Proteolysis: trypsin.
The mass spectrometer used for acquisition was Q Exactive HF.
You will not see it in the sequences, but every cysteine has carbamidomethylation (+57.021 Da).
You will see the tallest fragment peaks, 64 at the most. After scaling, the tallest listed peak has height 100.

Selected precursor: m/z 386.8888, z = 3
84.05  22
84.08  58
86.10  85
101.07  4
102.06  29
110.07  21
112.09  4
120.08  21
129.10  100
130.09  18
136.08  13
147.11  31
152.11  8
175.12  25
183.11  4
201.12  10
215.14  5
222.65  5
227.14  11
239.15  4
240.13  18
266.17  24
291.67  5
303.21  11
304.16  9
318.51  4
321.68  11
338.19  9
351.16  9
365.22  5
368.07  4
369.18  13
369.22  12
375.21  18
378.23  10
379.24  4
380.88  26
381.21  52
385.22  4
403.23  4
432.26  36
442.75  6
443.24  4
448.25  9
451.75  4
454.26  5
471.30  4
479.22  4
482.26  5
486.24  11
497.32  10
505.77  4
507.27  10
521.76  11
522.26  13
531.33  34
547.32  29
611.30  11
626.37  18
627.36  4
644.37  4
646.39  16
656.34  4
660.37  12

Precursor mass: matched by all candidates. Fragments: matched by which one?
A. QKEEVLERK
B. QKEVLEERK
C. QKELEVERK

C
Compare the matched b and y ions: 5 for A, 5 for B and 8 for C.

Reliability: 0.99
Fragment annotation:
* 84.05 = imm E-H2O
* 84.08 = imm K-NH3
* 86.10 = imm L/I
* 101.07 = a1
* 102.06 = imm E
* 112.09 = imm R-NH3
* 120.08 = b2-H2O 2+
* 129.10 = y1-H2O
* 130.09 = y1-NH3
* 147.11 = y1
* 152.11 = y2 2+
* 239.15 = b2-H2O
* 240.13 = b2-NH3
* 266.17 = y4 2+
* 303.21 = y2
* 321.68 = y5-H2O 2+
* 369.18 = b3-NH3
* 378.23 = y6-H2O 2+
* 380.88 = precursor-H2O 3+
* 381.21 = precursor-NH3 3+
* 385.22 = internal VER
* 432.26 = y3
* 442.75 = y7-H2O 2+
* 443.24 = y7-NH3 2+
* 451.75 = y7 2+
* 482.26 = b4-NH3
* 531.33 = y4
* 611.30 = b5-NH3
* 660.37 = y5